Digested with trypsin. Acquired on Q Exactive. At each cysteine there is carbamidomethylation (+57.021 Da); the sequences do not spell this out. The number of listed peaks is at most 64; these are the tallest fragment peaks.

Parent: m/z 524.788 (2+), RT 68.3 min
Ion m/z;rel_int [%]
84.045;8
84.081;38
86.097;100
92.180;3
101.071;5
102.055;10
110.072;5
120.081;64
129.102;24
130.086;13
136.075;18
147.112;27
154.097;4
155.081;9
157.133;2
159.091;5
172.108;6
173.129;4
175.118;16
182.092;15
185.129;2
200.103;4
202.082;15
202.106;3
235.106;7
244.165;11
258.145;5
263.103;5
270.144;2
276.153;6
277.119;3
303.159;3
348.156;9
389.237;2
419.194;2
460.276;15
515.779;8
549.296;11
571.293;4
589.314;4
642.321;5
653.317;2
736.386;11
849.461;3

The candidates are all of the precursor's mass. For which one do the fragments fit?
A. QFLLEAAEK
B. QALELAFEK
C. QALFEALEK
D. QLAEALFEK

C
Matches among the b and y ions: 2 for A, 5 for B, 8 for C and 3 for D.

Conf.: confident, 99%
Fragment matches: 147.112 [y1], 276.153 [y2], 389.237 [y3], 460.276 [y4], 589.314 [y5], 736.386 [y6], 849.461 [y7], 200.103 [b2], 129.102 [y1-H2O], 130.086 [y1-NH3], 258.145 [y2-H2O], 182.092 [b2-H2O], 571.293 [b5-H2O], 642.321 [b6-H2O], 101.071 [a1], 172.108 [a2], 515.779 [parent-H2O++], 157.133 [internal AL-CO], 185.129 [internal AL], 277.119 [internal FE], 348.156 [internal FEA], 84.045 [immonium E-H2O], 84.081 [immonium K-NH3], 86.097 [immonium L/I], 102.055 [immonium E], 120.081 [immonium F]